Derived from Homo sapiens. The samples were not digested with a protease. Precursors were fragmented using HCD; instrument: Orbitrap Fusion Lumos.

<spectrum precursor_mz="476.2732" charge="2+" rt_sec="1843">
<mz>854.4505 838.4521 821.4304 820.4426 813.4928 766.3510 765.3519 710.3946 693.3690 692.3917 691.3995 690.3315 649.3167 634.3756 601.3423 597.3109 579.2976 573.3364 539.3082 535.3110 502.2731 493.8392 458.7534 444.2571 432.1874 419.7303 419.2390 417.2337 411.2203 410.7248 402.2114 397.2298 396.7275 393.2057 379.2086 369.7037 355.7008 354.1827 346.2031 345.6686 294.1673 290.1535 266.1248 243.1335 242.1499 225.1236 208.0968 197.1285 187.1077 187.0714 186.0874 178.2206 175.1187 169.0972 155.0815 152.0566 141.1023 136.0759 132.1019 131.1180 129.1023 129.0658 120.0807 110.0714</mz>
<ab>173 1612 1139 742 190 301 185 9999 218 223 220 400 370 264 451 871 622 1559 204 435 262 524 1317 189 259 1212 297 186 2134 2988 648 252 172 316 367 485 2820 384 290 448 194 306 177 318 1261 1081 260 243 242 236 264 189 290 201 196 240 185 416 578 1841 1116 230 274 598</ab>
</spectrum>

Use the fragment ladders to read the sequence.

The neutral mass is 950.532 Da for the 2+ precursor at m/z 476.2732.

In the y series, reading runs from the C-terminus and begins at water plus a proton (19.018):
y1 132.1019: +113.0841 = L/I
y? 417.2337: +285.1318 = a gap (could be E + R, or V + W, in either order)
y? 573.3364: +156.1027 = R
y? 710.3946: +137.0582 = H
y? 838.4521: +128.0575 = Q
From the final y ion to the whole peptide (MH+): 113.09 = L/I

The b series is read from the N-terminus and starts from a proton (1.007):
b2 242.1499: +241.1426 = a gap (could be L/I + Q, in either order)
b3 379.2086: +137.0587 = H
b4 535.3110: +156.1024 = R
b5 634.3756: +99.0646 = V
b6 691.3995: +57.0239 = G
b7 820.4426: +129.0431 = E
(MH+ - H2O) less the final b ion: 113.09 = L/I

The assignment is LQHRVGEI, and calculation gives its mass as 950.530 Da. Note that the steps do not separate L from I.

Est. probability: 99%
What each peak is: 132.1019 (y1), 417.2337 (y4), 573.3364 (y5), 710.3946 (y6), 355.7008 (y6 2+), 838.4521 (y7), 419.7303 (y7 2+), 242.1499 (b2), 379.2086 (b3), 535.3110 (b4), 634.3756 (b5), 691.3995 (b6), 346.2031 (b6 2+), 820.4426 (b7), 410.7248 (b7 2+), 243.1335 (y2-H2O), 693.3690 (y6-NH3), 821.4304 (y7-NH3), 411.2203 (y7-NH3 2+), 225.1236 (b2-NH3), 402.2114 (b7-NH3 2+), 187.0714 (int GE), 266.1248 (int QH), 294.1673 (int HR), 110.0714 (imm(H))